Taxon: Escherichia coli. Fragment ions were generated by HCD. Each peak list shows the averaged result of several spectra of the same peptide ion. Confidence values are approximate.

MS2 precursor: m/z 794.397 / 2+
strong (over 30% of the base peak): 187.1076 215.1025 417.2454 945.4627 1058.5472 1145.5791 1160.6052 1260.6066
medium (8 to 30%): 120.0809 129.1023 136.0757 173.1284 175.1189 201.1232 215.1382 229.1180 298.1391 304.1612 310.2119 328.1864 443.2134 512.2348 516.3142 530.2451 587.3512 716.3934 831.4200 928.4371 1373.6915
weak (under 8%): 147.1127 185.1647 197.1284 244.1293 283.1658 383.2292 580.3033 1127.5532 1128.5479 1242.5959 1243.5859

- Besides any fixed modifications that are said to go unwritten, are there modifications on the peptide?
  No.

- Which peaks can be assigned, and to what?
  y1 +R (175.12), y2 +E (304.16), y3 +I (417.25), y4 +V (516.31), y5 +A (587.35), y6 +E (716.39), y7 +D (831.42), y8 +N (945.46), y9 +I (1058.55), y10 +S (1145.58), y11 +D (1260.61), y12 +L (1373.69), b2 +DV (215.10), b3 +L (328.19), b4 +D (443.21), b5 +S (530.25), y8-17 (928.44), y10-17 (1128.55), y11-18 (1242.60), y11-17 (1243.59), b5-18 (512.23), a2 (187.11), internal SI-28 (173.13), internal SI (201.12), internal LD (229.12)

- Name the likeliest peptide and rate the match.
  DVLDSINDEAVIER
Match confidence: secure, 99%

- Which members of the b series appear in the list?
  b2, b3, b4 and b5.

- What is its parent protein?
  Serine hydroxymethyltransferase (glyA, P0A825), residues 388 to 401.

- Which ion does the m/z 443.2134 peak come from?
  m/z 443.2134 is labelled b4, which refers to the first 4 residues (DVLD), charge 1+.

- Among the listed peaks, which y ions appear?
  y1, y2, y3, y4, y5, y6, y7, y8, y9, y10, y11 and y12.